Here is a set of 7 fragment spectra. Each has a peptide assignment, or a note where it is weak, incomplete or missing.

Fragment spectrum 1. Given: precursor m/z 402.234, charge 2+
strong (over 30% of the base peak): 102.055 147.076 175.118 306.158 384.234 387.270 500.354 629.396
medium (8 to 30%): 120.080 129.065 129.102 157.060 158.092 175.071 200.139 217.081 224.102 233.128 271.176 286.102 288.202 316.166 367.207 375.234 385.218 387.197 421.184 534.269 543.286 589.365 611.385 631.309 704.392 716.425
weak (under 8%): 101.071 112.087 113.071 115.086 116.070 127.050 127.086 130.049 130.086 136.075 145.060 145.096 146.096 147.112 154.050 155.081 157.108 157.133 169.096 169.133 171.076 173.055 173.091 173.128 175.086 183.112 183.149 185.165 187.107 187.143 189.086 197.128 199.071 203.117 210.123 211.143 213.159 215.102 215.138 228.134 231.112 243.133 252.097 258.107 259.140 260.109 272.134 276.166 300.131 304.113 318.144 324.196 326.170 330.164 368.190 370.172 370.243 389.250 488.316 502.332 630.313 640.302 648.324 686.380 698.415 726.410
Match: SSEIVLR (confidence 0.99)
Molecular formula: C34H62N10O12
Protein's organism: Vibrio cholerae
Explained peaks: 102.055 -> imm(E); 112.087 -> imm(R-17); 147.076 -> a2; 157.060 -> b2-18; 157.108 -> y1-18; 158.092 -> y1-17; 175.071 -> b2; 175.118 -> y1; 185.165 -> IV-28 internal; 189.086 -> SE-28 internal; 199.071 -> SE-18 internal; 213.159 -> IV internal; 215.138 -> EI-28 internal; 217.081 -> SE internal; 243.133 -> EI internal; 271.176 -> y2-17; 286.102 -> b3-18; 288.202 -> y2; 304.113 -> b3; 330.164 -> SEI internal; 370.243 -> y3-17; 387.270 -> y3; 500.354 -> y4; 611.385 -> y5-18; 629.396 -> y5; 698.415 -> y6-18; 716.425 -> y6

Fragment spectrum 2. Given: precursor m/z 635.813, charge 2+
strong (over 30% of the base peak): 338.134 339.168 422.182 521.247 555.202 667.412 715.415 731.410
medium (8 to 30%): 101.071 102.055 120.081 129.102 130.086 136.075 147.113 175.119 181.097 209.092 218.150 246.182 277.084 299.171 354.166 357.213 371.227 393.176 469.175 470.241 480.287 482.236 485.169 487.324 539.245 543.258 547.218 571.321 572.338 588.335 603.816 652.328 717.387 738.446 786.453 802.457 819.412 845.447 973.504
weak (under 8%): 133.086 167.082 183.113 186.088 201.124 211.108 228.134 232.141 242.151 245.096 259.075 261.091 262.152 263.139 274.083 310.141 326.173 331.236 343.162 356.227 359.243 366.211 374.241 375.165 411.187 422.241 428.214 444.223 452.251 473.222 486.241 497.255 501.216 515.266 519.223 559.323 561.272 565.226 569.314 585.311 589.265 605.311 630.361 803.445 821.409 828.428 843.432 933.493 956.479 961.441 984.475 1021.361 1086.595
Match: [Gln->pyro-Glu]-QPEM[Oxidation]APMLQVK (confidence 0.55) / [Gln->pyro-Glu]-QPEMAPM[Oxidation]LQVK (confidence 0.45)
The fragments leave the site open.
Protein's organism: Vibrio cholerae
Explained peaks under the best match: 101.071 -> imm(Q); 102.055 -> imm(E); 129.102 -> y1-18; 130.086 -> y1-17; 147.113 -> y1; 181.097 -> a2; 209.092 -> b2; 246.182 -> y2; 310.141 -> a3; 338.134 -> b3; 356.227 -> y3-18; 357.213 -> y3-17; 374.241 -> y3; 470.241 -> PMLQ internal; 485.169 -> b4; 487.324 -> y4; 569.314 -> PMLQV internal; 589.265 -> b6-64; 603.816 -> p-64^2; 715.415 -> y6; 786.453 -> y7; 933.493 -> y8; 961.441 -> b9-64

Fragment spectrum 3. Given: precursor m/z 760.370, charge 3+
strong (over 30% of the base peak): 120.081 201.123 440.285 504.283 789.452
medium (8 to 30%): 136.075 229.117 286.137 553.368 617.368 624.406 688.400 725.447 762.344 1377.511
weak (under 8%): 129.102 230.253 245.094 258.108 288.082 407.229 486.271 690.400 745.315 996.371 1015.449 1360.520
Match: DLGFNNTQEADDGLTALPM[Oxidation]LK (confidence 0.90)
Molecular formula: C97H155N25O36S
Protein's organism: Vibrio cholerae
Explained peaks: 120.081 -> imm(F); 129.102 -> y1-18; 201.123 -> a2; 229.117 -> b2; 245.094 -> PM[Oxidation] internal; 258.108 -> QE internal; 286.137 -> b3; 288.082 -> DDG internal; 407.229 -> y3; 440.285 -> y4-64; 486.271 -> y4-18; 504.283 -> y4; 553.368 -> y5-64; 617.368 -> y5; 624.406 -> y6-64; 688.400 -> y6; 745.315 -> b7-17; 762.344 -> b7; 789.452 -> y7; 1360.520 -> b13-17

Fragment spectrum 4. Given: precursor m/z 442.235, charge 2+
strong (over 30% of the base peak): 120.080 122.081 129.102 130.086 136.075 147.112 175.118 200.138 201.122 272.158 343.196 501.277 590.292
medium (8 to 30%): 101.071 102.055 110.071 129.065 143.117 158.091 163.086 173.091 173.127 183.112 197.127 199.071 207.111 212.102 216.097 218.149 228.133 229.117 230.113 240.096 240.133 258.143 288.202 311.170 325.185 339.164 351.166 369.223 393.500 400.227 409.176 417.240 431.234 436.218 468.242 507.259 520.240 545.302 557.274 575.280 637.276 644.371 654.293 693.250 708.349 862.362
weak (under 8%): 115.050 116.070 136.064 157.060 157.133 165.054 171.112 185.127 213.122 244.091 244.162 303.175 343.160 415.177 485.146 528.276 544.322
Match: [Gln->pyro-Glu]-QQVQELR (confidence 0.90)
Molecular formula: C37H62N12O13
Protein's organism: Vibrio cholerae
Explained peaks: 101.071 -> imm(Q); 102.055 -> imm(E); 158.091 -> y1-17; 175.118 -> y1; 212.102 -> a2; 240.096 -> b2; 288.202 -> y2; 311.170 -> a3; 339.164 -> b3; 417.240 -> y3; 528.276 -> y4-17; 545.302 -> y4; 644.371 -> y5

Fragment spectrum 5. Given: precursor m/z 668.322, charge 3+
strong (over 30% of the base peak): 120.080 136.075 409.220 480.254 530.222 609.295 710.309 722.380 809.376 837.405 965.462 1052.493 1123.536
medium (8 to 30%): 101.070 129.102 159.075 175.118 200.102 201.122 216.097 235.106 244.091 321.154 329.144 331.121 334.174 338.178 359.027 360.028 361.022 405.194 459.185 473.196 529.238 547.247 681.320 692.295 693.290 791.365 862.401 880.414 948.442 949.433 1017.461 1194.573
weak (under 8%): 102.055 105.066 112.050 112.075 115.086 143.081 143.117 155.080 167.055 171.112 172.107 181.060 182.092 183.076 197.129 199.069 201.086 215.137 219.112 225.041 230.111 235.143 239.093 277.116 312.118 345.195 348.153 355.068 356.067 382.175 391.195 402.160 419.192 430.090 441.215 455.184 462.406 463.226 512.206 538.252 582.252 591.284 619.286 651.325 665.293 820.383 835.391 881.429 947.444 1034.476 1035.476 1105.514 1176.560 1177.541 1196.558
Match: QAEFAYVAASQDLEAAYR (confidence 0.99)
Molecular formula: C89H131N23O30
Protein's organism: Vibrio cholerae
Explained peaks: 101.070 -> a1; 102.055 -> imm(E); 115.086 -> AA-28 internal; 120.080 -> imm(F); 136.075 -> imm(Y); 143.081 -> AA internal; 143.117 -> VA-28 internal; 159.075 -> AS internal; 171.112 -> VA internal; 172.107 -> a2; 175.118 -> y1; 182.092 -> b2-18; 183.076 -> b2-17; 200.102 -> b2; 201.086 -> AE internal; 216.097 -> SQ internal; 219.112 -> FA internal; 230.111 -> AAS internal; 235.106 -> AY internal; 244.091 -> QD internal; 277.116 -> EF internal; 312.118 -> b3-17; 321.154 -> y2-17; 329.144 -> b3; 331.121 -> SQD internal; 334.174 -> AYV internal; 338.178 -> y2; 348.153 -> AEF internal; 382.175 -> FAY internal; 402.160 -> ASQD internal; 409.220 -> y3; 419.192 -> AEFA internal; 459.185 -> b4-17; 463.226 -> y4-17; 480.254 -> y4; 529.238 -> b5-18; 530.222 -> b5-17; 547.247 -> b5; 591.284 -> y5-18; 609.295 -> y5; 692.295 -> b6-18; 693.290 -> b6-17; 710.309 -> b6; 722.380 -> y6; 791.365 -> b7-18; 809.376 -> b7; 820.383 -> y7-17; 837.405 -> y7; 862.401 -> b8-18; 880.414 -> b8; 947.444 -> y8-18; 948.442 -> y8-17; 965.462 -> y8; 1034.476 -> y9-18; 1035.476 -> y9-17; 1052.493 -> y9; 1105.514 -> y10-18; 1123.536 -> y10; 1176.560 -> y11-18; 1177.541 -> y11-17; 1194.573 -> y11

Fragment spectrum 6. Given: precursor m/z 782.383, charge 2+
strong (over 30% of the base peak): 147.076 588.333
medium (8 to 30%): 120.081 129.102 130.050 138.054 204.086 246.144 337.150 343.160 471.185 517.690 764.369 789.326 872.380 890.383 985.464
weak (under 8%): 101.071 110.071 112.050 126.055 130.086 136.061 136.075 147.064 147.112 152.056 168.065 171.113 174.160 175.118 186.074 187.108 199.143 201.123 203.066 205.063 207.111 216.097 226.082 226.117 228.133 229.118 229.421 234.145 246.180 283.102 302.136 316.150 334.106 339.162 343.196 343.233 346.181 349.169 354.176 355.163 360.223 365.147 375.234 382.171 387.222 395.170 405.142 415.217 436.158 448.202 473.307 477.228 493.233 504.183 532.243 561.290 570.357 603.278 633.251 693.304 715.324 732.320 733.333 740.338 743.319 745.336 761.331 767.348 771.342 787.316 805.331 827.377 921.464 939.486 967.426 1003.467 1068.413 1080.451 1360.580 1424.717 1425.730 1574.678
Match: VVM[Oxidation]GEAEGTLISDVQ (confidence 0.99)
Molecular formula: C65H110N16O26S
Protein's organism: Vibrio cholerae
Explained peaks: 101.071 -> imm(Q); 130.050 -> y1-17; 147.076 -> y1; 199.143 -> b2; 228.133 -> y2-18; 229.118 -> y2-17; 246.144 -> y2; 302.136 -> SDV internal; 316.150 -> ISD internal; 334.106 -> M[Oxidation]GE internal; 343.160 -> y3-18; 346.181 -> b3; 405.142 -> M[Oxidation]GEA internal; 415.217 -> ISDV internal; 448.202 -> y4; 532.243 -> b5; 561.290 -> y5; 603.278 -> b6; 732.320 -> b7; 872.380 -> b9-18; 890.383 -> b9; 985.464 -> b10-18; 1003.467 -> b10

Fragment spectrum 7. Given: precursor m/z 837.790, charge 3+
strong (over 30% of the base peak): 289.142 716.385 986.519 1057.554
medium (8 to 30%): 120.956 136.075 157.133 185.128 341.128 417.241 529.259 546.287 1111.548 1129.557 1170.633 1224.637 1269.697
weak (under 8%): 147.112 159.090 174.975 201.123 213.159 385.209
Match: IAAESGISIADTIVLAGNVGIEQAAK (confidence 0.90)
Molecular formula: C109H187N29O38
Protein's organism: Vibrio cholerae
Explained peaks: 147.112 -> y1; 157.133 -> a2; 185.128 -> b2; 201.123 -> y2-17; 213.159 -> IV internal; 385.209 -> b4; 417.241 -> y4; 529.259 -> b6; 546.287 -> y5; 716.385 -> y7; 986.519 -> y10; 1057.554 -> y11; 1111.548 -> b12-18; 1129.557 -> b12; 1170.633 -> y12; 1224.637 -> b13-18; 1269.697 -> y13

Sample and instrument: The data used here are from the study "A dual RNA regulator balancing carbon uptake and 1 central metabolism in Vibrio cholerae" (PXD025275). Material from Vibrio cholerae O1 biovar El Tor str. N16961 was analysed. Co-immunoprecipitation proteomics to identify proteins binding the small protein VcdP in Vibrio cholerae. Wild-type cells carrying an empty vector control or a SPA-tagged VcdP over-expression plasmid were pulled down with anti-FLAG antibody, in three replicates each. The sample: material: cell lysate immunoprecipitate; genotype: wild type with SPA-tagged vcdP over-expression plasmid; treatment: anti-FLAG pull-down; medium: LB; time: mid-log phase. The peptides come from proteins digested with trypsin. Mass spectrometer Q Exactive Plus, fragmentation HCD.